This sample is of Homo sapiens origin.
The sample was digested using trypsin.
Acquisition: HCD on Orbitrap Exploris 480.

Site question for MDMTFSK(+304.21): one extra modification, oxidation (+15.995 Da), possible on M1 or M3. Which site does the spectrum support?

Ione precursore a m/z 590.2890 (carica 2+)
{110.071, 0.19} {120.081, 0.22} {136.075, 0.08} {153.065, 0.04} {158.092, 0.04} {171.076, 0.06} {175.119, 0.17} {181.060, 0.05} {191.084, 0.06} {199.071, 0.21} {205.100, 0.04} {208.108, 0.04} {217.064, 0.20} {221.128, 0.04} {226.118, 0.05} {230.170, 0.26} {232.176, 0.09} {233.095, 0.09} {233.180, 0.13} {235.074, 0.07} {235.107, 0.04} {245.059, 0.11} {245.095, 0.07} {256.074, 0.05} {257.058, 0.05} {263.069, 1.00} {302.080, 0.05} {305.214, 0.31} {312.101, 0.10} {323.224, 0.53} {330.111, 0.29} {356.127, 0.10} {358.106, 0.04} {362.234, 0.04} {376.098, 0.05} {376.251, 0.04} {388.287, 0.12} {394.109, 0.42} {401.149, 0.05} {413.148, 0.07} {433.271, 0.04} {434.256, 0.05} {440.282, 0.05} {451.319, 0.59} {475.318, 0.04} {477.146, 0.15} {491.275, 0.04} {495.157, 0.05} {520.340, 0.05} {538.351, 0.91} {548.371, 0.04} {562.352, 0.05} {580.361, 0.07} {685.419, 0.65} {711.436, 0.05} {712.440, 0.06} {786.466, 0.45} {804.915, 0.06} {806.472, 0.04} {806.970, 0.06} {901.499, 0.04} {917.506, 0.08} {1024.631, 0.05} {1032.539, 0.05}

The fragment evidence, b2 at 263.069, y5 at 917.506 and y6 at 1032.539, agrees with M1 but not with M3. M1 is the site: M(+15.99)DMTFSK(+304.21).

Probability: 99%
Fragment assignments: {"y1": 451.319, "y2": 538.351, "y3": 685.419, "y4": 786.466, "y5": 917.506, "y6": 1032.539, "b2": 263.069, "b3": 394.109, "b4": 495.157, "y2-H2O": 520.340, "b2-CH4SO": 199.071, "b2-H2O": 245.059, "b3-CH4SO": 330.111, "b3-H2O": 376.098, "b4-H2O": 477.146, "a2": 235.074, "int(MT-CO)": 205.100, "int(MT)": 233.095, "int(FS)": 235.107, "F immonium": 120.081, "cleaved tag": 305.214}